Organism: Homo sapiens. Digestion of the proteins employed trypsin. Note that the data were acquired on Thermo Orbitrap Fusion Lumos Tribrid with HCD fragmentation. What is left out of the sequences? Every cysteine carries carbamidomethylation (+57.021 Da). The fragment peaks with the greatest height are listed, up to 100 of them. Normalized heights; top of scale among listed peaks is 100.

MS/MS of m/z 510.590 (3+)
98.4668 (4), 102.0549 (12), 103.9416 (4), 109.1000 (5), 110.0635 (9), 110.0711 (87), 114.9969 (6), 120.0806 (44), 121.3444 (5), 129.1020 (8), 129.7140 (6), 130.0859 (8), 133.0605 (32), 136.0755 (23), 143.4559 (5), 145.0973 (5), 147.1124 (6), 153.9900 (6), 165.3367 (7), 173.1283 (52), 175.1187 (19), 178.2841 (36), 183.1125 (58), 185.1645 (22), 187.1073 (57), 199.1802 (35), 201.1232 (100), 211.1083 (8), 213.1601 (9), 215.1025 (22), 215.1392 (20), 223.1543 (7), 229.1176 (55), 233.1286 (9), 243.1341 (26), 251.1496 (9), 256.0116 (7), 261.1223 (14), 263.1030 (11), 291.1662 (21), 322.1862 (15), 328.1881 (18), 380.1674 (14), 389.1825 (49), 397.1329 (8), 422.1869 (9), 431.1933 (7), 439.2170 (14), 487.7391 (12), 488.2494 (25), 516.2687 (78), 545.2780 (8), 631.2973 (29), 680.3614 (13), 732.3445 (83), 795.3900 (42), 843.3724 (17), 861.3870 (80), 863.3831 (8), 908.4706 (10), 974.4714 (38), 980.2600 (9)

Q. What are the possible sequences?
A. EVIDVLETDGHFR (confidence 99%)

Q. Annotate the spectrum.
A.
175.1187  y1
322.1862  y2
516.2687  y4
631.2973  y5
732.3445  y6
861.3870  y7
431.1933  y7^2+
974.4714  y8
487.7391  y8^2+
229.1176  b2
843.3724  y7-H2O
422.1869  y7-H2O^2+
211.1083  b2-H2O
439.2170  b4-H2O
102.0549  a1
201.1232  a2
185.1645  internal VI-CO
187.1073  internal DV-CO
213.1601  internal VI
215.1025  internal DV
215.1392  internal LE-CO
243.1341  internal LE
328.1881  internal VID
110.0711  immonium H
120.0806  immonium F

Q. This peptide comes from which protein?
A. Nucleobindin-1 (NUCB1, Q02818), residues 57 to 69.

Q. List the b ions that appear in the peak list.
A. b2.

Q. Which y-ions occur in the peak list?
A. y1, y2, y4, y5, y6, y7 and y8.

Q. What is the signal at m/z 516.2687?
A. Ion y4 is the peak at m/z 516.2687: the last 4 residues (GHFR), charge 1+.